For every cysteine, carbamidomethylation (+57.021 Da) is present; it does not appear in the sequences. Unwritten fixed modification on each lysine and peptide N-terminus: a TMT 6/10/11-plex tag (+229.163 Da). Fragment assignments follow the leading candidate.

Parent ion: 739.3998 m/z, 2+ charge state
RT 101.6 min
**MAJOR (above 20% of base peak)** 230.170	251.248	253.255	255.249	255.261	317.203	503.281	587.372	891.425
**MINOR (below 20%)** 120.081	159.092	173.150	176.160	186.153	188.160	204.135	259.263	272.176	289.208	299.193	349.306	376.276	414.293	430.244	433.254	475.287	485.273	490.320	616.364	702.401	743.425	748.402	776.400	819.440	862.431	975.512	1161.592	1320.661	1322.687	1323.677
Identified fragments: 159.09: imm W; 230.17: intact tag; 289.21: a1; 317.20: b1; 376.28: y1; 475.29: a2; 485.27: b2-18; 490.32: y2; 503.28: b2; 587.37: y3; 616.36: b3; 702.40: y4; 748.40: a4; 776.40: b4; 862.43: y5; 891.43: b5; 975.51: y6; 1161.59: y7
Proposed peptides:
- SWICDPNK, probability 99%
Calculated mass: 1476.7801 Da
Bonds covered: 7 of 7
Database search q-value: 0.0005

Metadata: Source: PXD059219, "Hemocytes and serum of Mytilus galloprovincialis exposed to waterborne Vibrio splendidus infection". The biological source of the sample is Mytilus galloprovincialis. The sample: run type: fraction series; material: hemocytes; tmt mix: 5 control and 5 Vibrio splendidus infected pools; fraction: high pH fraction 6. Proteins were subjected to digestion with trypsin. For these measurements the instrument was LTQ Orbitrap Elite.